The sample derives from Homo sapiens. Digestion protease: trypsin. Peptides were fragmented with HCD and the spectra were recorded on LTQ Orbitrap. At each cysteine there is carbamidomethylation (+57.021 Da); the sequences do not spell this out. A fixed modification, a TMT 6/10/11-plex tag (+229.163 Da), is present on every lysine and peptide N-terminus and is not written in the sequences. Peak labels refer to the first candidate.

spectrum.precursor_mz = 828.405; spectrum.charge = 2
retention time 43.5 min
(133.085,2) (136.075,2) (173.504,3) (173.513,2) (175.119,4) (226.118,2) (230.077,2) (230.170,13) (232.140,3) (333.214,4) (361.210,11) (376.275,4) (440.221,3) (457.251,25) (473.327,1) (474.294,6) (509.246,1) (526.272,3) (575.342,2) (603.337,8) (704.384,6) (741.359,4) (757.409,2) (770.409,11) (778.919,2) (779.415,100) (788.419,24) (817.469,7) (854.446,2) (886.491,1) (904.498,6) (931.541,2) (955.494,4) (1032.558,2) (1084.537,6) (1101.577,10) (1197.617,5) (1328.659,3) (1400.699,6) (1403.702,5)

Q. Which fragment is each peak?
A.
175.119,y1 +R
232.140,y2 +G
457.251,y4 +PQ
361.210,b1 +M
474.294,b2 +L
603.337,b3 +E
704.384,b4 +T
817.469,b5 +L
904.498,b6 +S
1032.558,b7 +Q
440.221,y4-NH3
526.272,y5-H3PO4
741.359,y7-H3PO4
854.446,y8-H3PO4
955.494,y9-H3PO4
1084.537,y10-H3PO4
1197.617,y11-H3PO4
886.491,b6-H2O
1101.577,b8-H3PO4
333.214,a1
575.342,a3
779.415,prec-H3PO4^2
226.118,int PQ
230.170,intact tag

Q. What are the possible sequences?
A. MLETLSQS(ph)PQGR
Est. probability: 0.99
Could also be: none close

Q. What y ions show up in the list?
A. y1, y2 and y4.

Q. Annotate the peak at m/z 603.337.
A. Peak at m/z 603.337, assigned b3: the first 3 residues (MLE), charge 1+.